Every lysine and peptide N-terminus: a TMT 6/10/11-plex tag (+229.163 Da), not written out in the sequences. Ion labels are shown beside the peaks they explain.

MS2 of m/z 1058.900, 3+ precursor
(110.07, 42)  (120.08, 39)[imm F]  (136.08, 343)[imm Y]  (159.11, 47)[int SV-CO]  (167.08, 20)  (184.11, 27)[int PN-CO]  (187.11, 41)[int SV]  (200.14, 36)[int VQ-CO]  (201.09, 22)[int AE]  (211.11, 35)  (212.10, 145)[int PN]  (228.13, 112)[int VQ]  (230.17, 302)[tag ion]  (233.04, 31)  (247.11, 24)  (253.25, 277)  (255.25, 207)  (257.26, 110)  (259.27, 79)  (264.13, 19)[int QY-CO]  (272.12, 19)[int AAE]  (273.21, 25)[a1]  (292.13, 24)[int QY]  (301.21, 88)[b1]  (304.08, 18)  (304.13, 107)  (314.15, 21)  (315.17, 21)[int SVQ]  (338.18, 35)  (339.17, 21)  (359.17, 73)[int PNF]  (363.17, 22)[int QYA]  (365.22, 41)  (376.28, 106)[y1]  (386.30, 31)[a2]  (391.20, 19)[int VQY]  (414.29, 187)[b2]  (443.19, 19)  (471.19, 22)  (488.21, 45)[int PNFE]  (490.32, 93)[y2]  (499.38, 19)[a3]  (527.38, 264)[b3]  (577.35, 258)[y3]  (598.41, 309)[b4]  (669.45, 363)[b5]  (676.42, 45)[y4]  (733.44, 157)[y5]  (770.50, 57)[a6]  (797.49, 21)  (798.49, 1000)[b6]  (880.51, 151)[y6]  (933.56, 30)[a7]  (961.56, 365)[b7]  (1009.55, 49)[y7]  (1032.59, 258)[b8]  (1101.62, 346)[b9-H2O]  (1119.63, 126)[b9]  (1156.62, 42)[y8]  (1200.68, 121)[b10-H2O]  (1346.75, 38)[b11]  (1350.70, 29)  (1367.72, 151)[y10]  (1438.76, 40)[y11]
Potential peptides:
- ALIAAEYASVQVQYAPNFEFGVSNK (99%)
Mods: only the fixed ones
Formula: C141[13C]8H226N32[15N]2O42
Theoretical neutral mass: 3173.6803 Da
Cleavages seen: 20 of 24
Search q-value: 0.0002
From protein: Elongation factor 1-gamma (KIW84_040009, A0A9D4X517)
Organism: Pisum sativum

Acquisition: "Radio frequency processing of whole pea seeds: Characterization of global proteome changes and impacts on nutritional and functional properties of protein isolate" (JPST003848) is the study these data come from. Organism of origin: Lathyrus oleraceus subsp. oleraceus. The sample: material: seed protein isolate. For digestion, trypsin was used. Analysis was carried out on Q Exactive.